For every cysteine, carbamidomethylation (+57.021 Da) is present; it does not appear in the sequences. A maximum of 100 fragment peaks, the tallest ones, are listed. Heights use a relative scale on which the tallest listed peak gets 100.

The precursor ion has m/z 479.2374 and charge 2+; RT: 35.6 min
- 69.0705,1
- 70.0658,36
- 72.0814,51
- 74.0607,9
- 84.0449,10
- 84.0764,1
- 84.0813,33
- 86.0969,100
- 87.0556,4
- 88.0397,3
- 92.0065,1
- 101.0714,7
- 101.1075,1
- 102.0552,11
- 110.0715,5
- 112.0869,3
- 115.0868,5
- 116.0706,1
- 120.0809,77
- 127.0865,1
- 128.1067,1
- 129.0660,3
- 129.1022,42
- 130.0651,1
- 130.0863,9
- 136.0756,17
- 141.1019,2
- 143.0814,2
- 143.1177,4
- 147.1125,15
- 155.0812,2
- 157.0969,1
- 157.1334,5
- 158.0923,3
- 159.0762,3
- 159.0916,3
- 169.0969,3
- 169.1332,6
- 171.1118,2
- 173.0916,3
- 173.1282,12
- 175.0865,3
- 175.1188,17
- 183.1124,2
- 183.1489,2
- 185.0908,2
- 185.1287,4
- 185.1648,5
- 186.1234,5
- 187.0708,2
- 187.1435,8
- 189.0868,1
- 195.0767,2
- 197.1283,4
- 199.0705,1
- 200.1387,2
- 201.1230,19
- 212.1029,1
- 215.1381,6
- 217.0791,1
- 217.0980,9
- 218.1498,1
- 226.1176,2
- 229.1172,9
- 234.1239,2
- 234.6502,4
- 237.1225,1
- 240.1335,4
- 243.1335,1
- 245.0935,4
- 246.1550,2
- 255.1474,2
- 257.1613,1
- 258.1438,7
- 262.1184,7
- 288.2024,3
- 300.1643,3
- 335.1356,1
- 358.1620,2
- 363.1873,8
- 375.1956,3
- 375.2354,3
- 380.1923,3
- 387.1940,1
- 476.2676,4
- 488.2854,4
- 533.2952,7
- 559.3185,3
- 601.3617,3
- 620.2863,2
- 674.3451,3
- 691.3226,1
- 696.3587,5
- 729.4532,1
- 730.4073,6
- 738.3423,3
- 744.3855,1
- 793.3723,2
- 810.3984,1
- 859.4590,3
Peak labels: {"147.1125": "y1", "363.1873": "y3", "476.2676": "y4", "533.2952": "y5", "696.3587": "y6", "810.3984": "y7", "262.1184": "b2", "129.1022": "y1-H2O", "130.0863": "y1-NH3", "258.1438": "y2-H2O", "793.3723": "y7-NH3", "245.0935": "b2-NH3", "234.1239": "a2", "335.1356": "NYG internal", "84.0449": "imm(E-H2O)", "84.0813": "imm(K-NH3)", "86.0969": "imm(L/I)", "87.0556": "imm(N)", "101.1075": "imm(K)", "102.0552": "imm(E)", "120.0809": "imm(F)", "136.0756": "imm(Y)"}
Best hit: FNYGLSEK
Confidence in the match: almost certain, 99%
Modifications: none
Elemental formula: C44H64N10O14
Error: -0.1 ppm
Explained intensity: 51%
From protein: Ribosomal protein S4 (rps4, G9FIC9)
Protein's organism: Phaeocystis antarctica
Stretches of unproven order: S6-E7

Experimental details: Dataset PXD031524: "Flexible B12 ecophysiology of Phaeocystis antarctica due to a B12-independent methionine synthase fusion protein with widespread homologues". The sample was prepared from Phaeocystis antarctica. enzyme=trypsin. Instrument of acquisition: Q Exactive.